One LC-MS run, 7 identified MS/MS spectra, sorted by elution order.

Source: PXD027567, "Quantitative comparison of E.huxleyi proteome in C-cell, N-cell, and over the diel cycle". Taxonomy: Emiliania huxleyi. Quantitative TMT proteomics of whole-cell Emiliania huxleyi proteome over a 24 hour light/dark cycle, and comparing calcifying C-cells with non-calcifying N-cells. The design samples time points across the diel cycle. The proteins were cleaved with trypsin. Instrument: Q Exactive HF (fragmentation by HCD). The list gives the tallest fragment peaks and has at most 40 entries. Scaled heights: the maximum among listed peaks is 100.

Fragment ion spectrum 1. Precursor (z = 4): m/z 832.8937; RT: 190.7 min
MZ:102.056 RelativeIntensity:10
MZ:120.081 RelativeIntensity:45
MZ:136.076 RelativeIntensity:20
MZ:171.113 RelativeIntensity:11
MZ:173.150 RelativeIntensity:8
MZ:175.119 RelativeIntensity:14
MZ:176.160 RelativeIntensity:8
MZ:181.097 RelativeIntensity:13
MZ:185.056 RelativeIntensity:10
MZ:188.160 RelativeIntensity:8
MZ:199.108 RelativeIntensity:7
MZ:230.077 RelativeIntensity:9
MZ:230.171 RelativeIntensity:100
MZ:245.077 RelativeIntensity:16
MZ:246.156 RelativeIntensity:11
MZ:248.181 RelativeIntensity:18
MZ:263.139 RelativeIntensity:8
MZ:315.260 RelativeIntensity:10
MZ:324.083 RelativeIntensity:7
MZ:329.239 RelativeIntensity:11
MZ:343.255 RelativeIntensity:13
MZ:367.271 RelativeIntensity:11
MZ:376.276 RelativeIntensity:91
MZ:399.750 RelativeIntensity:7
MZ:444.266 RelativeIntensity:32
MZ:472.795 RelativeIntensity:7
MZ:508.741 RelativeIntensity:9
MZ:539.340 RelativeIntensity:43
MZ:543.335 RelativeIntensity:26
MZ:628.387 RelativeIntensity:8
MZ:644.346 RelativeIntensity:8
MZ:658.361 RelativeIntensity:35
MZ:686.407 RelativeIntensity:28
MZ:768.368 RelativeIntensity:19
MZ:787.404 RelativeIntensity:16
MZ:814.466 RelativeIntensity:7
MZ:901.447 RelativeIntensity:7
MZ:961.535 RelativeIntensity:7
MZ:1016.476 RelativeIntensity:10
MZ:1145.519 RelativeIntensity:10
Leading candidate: [TMT6plex]-VDVDENDEVASDC[Carbamidomethyl]GISSM[Oxidation]PTFQFYK[TMT6plex] as its M+1 isotope
Match confidence: 98%
Competing matches: n/a
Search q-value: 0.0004
Fragment annotation: 102.056 is Imm-E, 120.081 is Imm-F, 136.076 is Imm-Y, 171.113 is internal-VA, 181.097 is internal-PT-H2O, 199.108 is internal-PT, 230.077 is internal-ND, 230.171 is cleaved tag, 245.077 is internal-DE, 329.239 is b1, 376.276 is y1, 444.266 is b2, 539.340 is y2, 543.335 is b3, 658.361 is b4, 686.407 is y3, 787.404 is b5, 814.466 is y4, 901.447 is b6, 961.535 is y5, 1016.476 is b7, 1145.519 is b8

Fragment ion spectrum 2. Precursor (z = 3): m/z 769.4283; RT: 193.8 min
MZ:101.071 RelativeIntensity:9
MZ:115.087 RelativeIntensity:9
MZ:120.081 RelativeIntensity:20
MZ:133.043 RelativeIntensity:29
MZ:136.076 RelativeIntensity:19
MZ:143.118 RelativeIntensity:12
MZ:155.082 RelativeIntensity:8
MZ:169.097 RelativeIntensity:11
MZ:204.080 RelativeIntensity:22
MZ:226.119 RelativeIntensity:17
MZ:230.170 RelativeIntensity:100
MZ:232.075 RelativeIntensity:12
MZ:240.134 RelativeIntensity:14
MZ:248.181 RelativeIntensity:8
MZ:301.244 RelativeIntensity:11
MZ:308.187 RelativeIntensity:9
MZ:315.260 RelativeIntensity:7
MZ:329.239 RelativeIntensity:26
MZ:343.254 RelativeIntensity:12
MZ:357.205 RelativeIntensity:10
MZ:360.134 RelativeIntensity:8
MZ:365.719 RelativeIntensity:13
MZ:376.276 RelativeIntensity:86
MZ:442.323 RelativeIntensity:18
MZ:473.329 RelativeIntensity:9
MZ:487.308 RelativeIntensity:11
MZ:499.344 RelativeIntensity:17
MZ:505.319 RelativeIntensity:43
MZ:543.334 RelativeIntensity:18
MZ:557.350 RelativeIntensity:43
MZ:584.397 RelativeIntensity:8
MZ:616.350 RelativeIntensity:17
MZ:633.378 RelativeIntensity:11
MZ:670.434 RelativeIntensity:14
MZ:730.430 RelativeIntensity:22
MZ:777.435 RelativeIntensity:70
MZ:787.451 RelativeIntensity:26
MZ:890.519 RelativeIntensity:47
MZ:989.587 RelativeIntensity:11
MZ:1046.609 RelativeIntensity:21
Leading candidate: [TMT6plex]-VLGYDLVGLC[Carbamidomethyl]AQGPQEK[TMT6plex] as its M+1 isotope
Match confidence: 99%
Competing matches: n/a
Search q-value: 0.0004
Fragment annotation: 101.071 is Imm-Q, 133.043 is Imm-C(cam), 136.076 is Imm-Y, 155.082 is internal-GP, 204.080 is internal-C[Carbamidomethyl]A-CO, 226.119 is internal-PQ, 230.170 is cleaved tag, 232.075 is internal-C[Carbamidomethyl]A, 301.244 is a1, 308.187 is y3-H2O^2, 329.239 is b1, 357.205 is y4-NH3^2, 360.134 is internal-C[Carbamidomethyl]AQ, 365.719 is y4^2, 376.276 is y1, 442.323 is b2, 487.308 is y2-H2O, 499.344 is b3, 505.319 is y2, 616.350 is y3-NH3, 633.378 is y3, 730.430 is y4, 777.435 is b5, 787.451 is y5, 890.519 is b6, 989.587 is b7, 1046.609 is b8

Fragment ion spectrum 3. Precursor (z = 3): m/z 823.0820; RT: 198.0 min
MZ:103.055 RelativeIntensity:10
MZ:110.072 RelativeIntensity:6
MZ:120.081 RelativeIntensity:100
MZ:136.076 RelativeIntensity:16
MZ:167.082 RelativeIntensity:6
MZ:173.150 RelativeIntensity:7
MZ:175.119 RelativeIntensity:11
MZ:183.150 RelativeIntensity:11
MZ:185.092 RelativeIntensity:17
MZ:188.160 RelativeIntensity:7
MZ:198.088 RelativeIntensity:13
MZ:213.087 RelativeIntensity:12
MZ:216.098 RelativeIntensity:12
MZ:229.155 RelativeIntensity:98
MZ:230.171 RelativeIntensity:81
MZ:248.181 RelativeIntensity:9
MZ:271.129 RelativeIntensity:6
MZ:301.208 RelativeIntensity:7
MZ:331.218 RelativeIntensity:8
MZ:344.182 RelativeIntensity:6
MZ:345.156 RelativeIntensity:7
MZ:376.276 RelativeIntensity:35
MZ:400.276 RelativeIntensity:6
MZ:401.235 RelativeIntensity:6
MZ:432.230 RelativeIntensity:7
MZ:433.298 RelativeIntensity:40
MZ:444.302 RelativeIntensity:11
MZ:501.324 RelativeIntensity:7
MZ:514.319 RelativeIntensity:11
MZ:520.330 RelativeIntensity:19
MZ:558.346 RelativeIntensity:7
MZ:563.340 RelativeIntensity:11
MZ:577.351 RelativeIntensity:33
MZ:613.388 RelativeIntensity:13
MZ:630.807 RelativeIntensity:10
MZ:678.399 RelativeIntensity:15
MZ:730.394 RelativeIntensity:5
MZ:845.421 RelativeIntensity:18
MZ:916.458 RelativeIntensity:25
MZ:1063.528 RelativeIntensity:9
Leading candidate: [TMT6plex]-TIGGGDDAFNTFFSETGSGK[TMT6plex] as its M+1 isotope
Match confidence: 99%
Competing matches: n/a
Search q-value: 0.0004
Fragment annotation: 120.081 is Imm-F, 198.088 is internal-NT-H2O, 216.098 is internal-NT, 230.171 is cleaved tag, 331.218 is b1, 376.276 is y1, 433.298 is y2, 444.302 is b2, 501.324 is b3, 520.330 is y3, 558.346 is b4, 577.351 is y4, 678.399 is y5, 730.394 is b6, 845.421 is b7, 916.458 is b8, 1063.528 is b9

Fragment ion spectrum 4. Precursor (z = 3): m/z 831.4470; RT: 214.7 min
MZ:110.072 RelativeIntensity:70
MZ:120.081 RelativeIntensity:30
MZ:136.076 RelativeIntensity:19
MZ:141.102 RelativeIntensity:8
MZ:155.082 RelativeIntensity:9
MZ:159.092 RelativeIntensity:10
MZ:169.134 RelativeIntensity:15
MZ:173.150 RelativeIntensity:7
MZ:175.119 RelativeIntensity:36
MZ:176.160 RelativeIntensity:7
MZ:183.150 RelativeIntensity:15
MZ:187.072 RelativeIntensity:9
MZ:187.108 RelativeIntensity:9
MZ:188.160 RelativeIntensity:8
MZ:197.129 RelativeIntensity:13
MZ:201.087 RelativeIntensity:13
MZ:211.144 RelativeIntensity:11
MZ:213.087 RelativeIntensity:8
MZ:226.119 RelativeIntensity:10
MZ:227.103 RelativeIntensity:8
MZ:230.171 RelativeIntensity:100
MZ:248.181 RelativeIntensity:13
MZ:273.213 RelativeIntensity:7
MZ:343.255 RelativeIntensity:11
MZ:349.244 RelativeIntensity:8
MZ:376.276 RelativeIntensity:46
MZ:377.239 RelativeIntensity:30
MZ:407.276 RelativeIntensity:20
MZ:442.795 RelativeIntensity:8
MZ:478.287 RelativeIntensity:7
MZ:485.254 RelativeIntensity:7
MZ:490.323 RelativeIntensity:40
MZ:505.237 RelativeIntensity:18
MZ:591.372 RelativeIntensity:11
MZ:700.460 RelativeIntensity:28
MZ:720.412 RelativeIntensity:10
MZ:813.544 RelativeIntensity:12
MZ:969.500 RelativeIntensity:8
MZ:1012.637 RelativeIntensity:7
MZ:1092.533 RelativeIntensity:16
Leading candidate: [TMT6plex]-FLPILAGASHYPVLYDSQDR as its M+1 isotope
Match confidence: 90%
Competing matches: n/a
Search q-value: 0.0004
Fragment annotation: 110.072 is Imm-H, 120.081 is Imm-F, 136.076 is Imm-Y, 169.134 is internal-PV-CO, 175.119 is y1, 183.150 is internal-LP-CO, 197.129 is internal-PV, 211.144 is internal-LP, 230.171 is cleaved tag, 349.244 is a1, 377.239 is b1, 490.323 is b2, 505.237 is y4, 700.460 is b4, 813.544 is b5, 1012.637 is b8, 1092.533 is y9

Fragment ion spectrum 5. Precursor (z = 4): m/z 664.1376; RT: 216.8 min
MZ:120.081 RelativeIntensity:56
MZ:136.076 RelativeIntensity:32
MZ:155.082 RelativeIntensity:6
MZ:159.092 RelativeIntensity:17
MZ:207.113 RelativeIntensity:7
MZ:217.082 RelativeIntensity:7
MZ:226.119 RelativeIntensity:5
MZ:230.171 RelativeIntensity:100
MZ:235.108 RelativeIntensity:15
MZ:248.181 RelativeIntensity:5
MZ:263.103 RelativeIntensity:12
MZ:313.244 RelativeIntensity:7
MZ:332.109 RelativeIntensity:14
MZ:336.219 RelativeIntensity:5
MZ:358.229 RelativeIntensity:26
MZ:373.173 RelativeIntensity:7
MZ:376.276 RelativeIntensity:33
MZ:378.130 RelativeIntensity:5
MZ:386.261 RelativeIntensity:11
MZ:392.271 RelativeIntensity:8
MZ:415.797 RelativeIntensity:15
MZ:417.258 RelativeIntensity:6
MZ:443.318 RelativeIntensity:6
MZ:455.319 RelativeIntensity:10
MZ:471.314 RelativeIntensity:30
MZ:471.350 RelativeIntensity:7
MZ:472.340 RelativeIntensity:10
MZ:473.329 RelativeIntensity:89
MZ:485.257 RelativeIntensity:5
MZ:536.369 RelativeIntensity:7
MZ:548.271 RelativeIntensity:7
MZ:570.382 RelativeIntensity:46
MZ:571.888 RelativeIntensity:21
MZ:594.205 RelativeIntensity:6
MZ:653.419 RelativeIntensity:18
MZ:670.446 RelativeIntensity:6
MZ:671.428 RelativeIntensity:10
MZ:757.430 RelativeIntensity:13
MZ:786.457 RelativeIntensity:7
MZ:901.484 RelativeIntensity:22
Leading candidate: [TMT6plex]-QIVTDDFDALYAQLK[TMT6plex]PK[TMT6plex] as its M+1 isotope
Match confidence: 99%
Competing matches: n/a
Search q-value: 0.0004
Fragment annotation: 120.081 is Imm-F, 136.076 is Imm-Y, 207.113 is internal-YA-CO, 217.082 is internal-TD, 230.171 is cleaved tag, 235.108 is internal-YA, 263.103 is internal-DF, 332.109 is internal-TDD, 358.229 is b1, 376.276 is y1, 378.130 is internal-DDF, 415.797 is y3^2, 443.318 is a2, 455.319 is y2-H2O, 471.314 is b2, 471.350 is internal-LK[TMT6plex], 472.340 is y4^2, 473.329 is y2, 536.369 is y5^2, 570.382 is b3, 571.888 is y6^2, 653.419 is y7^2, 670.446 is internal-AQLK[TMT6plex], 671.428 is b4, 786.457 is b5, 901.484 is b6

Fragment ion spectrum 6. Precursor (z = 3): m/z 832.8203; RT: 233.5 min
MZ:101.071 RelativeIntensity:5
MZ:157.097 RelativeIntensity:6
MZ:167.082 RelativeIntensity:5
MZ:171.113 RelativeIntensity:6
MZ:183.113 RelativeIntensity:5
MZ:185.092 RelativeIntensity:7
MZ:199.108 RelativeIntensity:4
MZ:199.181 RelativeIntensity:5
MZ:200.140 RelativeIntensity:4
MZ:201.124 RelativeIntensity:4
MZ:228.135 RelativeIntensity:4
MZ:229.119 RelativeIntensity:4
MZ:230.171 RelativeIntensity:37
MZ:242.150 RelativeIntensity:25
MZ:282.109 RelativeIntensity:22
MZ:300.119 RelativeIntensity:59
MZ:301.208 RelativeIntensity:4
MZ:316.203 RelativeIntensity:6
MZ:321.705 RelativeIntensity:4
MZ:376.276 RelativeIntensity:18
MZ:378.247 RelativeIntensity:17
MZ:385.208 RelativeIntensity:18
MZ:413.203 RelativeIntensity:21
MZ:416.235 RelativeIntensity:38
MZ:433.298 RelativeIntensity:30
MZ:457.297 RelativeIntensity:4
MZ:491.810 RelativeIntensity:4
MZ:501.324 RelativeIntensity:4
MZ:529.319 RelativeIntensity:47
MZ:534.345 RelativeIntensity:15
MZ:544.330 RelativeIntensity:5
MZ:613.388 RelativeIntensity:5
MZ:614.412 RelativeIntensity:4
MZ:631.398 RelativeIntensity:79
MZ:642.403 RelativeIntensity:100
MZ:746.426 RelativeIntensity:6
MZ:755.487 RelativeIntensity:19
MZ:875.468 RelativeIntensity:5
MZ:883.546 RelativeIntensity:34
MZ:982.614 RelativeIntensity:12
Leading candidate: [TMT6plex]-ADIIIQVLPSDLIEDPTGK[TMT6plex] as its M+1 isotope
Match confidence: 99%
Competing matches: n/a
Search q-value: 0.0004
Fragment annotation: 101.071 is Imm-Q, 157.097 is internal-PS-CO, 167.082 is internal-PS-H2O, 171.113 is internal-PT-CO, 185.092 is internal-PS, 199.108 is internal-PT, 200.140 is internal-QV-CO, 201.124 is internal-DI-CO, 228.135 is internal-QV, 229.119 is internal-DI, 230.171 is cleaved tag, 242.150 is internal-IQ, 282.109 is internal-PSD-H2O, 300.119 is internal-PSD, 301.208 is b1, 316.203 is y4^2, 376.276 is y1, 413.203 is internal-LPSD, 416.235 is b2, 433.298 is y2, 501.324 is a3, 529.319 is b3, 534.345 is y3, 613.388 is y4-H2O, 614.412 is a4, 631.398 is y4, 642.403 is b4, 746.426 is y5, 755.487 is b5, 875.468 is y6, 883.546 is b6, 982.614 is b7

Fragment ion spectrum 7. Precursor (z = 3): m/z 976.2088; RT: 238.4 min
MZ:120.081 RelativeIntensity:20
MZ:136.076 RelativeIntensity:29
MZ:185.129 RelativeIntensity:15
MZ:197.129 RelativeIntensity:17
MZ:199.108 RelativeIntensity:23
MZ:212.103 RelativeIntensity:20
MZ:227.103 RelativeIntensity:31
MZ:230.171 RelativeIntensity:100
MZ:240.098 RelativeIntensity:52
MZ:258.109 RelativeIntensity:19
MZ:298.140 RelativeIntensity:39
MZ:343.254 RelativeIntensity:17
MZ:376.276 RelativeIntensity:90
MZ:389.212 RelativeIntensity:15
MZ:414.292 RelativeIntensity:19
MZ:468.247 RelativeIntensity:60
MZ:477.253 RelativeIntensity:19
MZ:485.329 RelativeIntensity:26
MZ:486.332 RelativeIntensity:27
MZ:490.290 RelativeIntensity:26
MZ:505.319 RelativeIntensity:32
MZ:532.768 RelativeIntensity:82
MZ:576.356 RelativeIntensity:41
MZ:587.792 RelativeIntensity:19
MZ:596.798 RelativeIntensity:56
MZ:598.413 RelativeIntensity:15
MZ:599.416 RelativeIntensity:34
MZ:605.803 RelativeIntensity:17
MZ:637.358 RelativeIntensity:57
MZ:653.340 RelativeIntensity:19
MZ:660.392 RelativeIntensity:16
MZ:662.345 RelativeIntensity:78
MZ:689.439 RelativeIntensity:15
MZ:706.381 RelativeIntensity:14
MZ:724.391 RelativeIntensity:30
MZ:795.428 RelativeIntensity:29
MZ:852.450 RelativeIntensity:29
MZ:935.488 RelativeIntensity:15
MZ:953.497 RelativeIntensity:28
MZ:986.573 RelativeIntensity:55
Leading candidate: [TMT6plex]-M[Oxidation]IFSAGTEQLALVAYVPEALAEK[TMT6plex] as its M+1 isotope
Match confidence: 99%
Competing matches: n/a
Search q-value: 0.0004
Fragment annotation: 120.081 is Imm-F, 136.076 is Imm-Y, 230.171 is cleaved tag, 298.140 is internal-PEA, 376.276 is y1, 490.290 is b2, 505.319 is y2, 576.356 is y3, 637.358 is b3, 660.392 is b4-CH4SO, 689.439 is y4, 706.381 is b4-H2O, 724.391 is b4, 795.428 is b5, 852.450 is b6, 935.488 is b7-H2O, 953.497 is b7, 986.573 is y7